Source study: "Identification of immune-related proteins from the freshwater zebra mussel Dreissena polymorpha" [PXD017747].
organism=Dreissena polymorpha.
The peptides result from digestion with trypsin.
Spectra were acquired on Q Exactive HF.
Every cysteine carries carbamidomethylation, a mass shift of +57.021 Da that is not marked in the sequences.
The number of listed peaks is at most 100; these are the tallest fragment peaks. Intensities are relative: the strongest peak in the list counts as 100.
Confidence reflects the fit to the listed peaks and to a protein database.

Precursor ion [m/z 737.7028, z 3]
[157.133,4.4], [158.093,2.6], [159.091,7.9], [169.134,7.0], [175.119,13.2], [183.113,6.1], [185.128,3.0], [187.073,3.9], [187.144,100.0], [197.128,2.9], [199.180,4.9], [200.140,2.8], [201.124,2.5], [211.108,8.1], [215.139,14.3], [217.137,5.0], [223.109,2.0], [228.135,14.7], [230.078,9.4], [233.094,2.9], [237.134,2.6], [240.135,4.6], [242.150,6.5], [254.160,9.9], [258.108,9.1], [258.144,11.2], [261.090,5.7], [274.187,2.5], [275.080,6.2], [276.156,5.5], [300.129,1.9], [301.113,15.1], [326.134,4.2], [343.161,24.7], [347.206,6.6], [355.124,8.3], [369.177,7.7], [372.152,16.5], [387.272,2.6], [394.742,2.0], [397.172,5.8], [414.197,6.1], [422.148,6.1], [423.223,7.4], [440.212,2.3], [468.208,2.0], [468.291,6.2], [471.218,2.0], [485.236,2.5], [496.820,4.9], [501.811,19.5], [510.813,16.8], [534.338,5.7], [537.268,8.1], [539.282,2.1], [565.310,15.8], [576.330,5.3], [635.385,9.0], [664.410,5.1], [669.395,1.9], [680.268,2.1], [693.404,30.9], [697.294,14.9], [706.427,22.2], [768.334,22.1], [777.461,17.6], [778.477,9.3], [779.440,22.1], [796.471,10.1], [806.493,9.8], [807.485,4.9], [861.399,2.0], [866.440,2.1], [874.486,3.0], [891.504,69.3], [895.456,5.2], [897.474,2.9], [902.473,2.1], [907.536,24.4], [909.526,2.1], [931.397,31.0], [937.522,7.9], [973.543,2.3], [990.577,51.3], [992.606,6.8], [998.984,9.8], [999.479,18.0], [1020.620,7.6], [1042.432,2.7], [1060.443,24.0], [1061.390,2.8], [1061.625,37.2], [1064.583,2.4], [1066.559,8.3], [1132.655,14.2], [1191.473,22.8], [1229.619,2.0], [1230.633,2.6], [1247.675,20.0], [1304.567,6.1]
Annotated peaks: 276.156 -> y2 +EK, 423.223 -> y3 +F, 537.268 -> y4 +N, 697.294 -> y5 +C, 768.334 -> y6 +A, 931.397 -> y7 +Y, 1060.443 -> y8 +E, 1191.473 -> y9 +M, 1304.567 -> y10 +L, 998.984 -> y16^2+, 215.139 -> b2 +TL, 468.291 -> b4 +PK(fo), 664.410 -> b6 +PV, 779.440 -> b7 +D, 907.536 -> b8 +K, 1020.620 -> b9 +L, 510.813 -> b9^2+, 576.330 -> b10^2+ +M, 258.144 -> y2-18, 680.268 -> y5-17, 1042.432 -> y8-18, 197.128 -> b2-18, 501.811 -> b9-18^2+, 187.144 -> a2, 422.148 -> CNF internal, 999.479 -> y16^2+ 13C
Sequence: TLPK(fo)PVDKLMEYACNFEK (toss-up) / TLPKPVDK(fo)LMEYACNFEK (long shot)
Positional isomers that this scan does not fully resolve.
Neutral mass: 2210.087 Da